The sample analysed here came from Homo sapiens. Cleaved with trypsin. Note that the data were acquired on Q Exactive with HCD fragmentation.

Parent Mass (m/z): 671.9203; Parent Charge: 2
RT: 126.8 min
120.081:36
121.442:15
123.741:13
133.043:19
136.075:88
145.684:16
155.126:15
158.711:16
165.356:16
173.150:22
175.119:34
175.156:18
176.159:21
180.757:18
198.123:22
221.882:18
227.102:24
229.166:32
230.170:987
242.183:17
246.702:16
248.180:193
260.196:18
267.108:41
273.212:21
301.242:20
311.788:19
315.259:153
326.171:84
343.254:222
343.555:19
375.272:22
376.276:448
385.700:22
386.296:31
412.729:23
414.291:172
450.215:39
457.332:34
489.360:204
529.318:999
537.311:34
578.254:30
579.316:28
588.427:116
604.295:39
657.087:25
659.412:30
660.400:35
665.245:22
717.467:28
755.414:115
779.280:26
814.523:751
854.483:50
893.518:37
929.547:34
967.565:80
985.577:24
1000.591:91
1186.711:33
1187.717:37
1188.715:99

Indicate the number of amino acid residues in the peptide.
Peptide length = 8 residues.

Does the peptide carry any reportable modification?
Yes, list a TMT 6/10/11-plex tag on the N-terminus and a TMT 6/10/11-plex tag on K8.

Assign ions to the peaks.
| m/z | ion |
|---|---|
| 227.10 | internal PE |
| 230.17 | cleaved tag |
| 315.26 | a1 |
| 326.17 | internal PEV |
| 343.25 | b1 |
| 376.28 | y1 |
| 386.30 | a2 |
| 414.29 | b2 |
| 489.36 | y2 |
| 529.32 | b3 |
| 588.43 | y3 |
| 717.47 | y4 |
| 755.41 | b5 |
| 814.52 | y5 |
| 854.48 | b6 |
| 929.55 | y6 |
| 967.57 | b7 |
| 1000.59 | y7 |

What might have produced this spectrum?
[+229.1629]-LADPEVLK[+229.1629] (very high, 99%)

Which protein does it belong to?
CCR4-NOT transcription complex subunit 4 (CNOT4, O95628), residues 120 to 127.

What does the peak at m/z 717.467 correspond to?
It is y4 at m/z 717.467: the last 4 residues (EVLK), charge 1+.